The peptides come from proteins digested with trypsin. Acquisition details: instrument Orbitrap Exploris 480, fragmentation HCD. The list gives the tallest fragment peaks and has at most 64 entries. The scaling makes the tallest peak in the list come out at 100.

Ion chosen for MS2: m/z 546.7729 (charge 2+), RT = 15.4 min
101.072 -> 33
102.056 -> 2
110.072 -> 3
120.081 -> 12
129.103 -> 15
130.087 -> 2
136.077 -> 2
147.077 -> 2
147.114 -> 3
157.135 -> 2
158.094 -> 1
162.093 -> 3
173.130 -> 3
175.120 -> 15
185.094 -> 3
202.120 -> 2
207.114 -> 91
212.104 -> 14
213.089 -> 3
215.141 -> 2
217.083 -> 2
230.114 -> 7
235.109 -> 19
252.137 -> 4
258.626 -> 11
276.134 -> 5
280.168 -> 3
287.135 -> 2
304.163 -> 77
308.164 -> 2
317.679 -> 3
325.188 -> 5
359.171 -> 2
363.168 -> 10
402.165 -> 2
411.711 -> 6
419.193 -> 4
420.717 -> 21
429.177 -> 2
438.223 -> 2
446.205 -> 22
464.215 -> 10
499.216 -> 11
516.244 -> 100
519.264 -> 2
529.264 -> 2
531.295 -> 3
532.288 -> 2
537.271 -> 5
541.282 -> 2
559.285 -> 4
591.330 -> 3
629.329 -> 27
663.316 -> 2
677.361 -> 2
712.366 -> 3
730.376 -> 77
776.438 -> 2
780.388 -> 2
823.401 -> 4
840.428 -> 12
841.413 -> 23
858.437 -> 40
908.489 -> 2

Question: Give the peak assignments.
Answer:
  175.120 y(1) +R
  304.163 y(2) +E
  419.193 y(3) +D
  516.244 y(4) +P
  258.626 y(4)(2+)
  629.329 y(5) +I
  730.376 y(6) +T
  858.437 y(7) +Q
  235.109 b(2) +SF
  363.168 b(3) +Q
  464.215 b(4) +T
  158.094 y(1)-NH3
  287.135 y(2)-NH3
  402.165 y(3)-NH3
  499.216 y(4)-NH3
  712.366 y(6)-H2O
  840.428 y(7)-H2O
  841.413 y(7)-NH3
  420.717 y(7)-H2O(2+)
  446.205 b(4)-H2O
  559.285 b(5)-H2O
  207.114 a(2)
  185.094 int. PD-CO
  202.120 int. QT-CO
  212.104 int. QT-H2O
  213.089 int. PD
  215.141 int. TI
  230.114 int. QT
  276.134 int. FQ
  101.072 imm(Q)
  102.056 imm(E)
  120.081 imm(F)

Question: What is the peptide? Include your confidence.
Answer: {"SFQTIPDER": "99%"}

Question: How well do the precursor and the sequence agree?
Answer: The calculated m/z is 546.7696, so the error is +6.0 ppm.

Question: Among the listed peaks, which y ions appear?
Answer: y1, y2, y3, y4, y5, y6 and y7.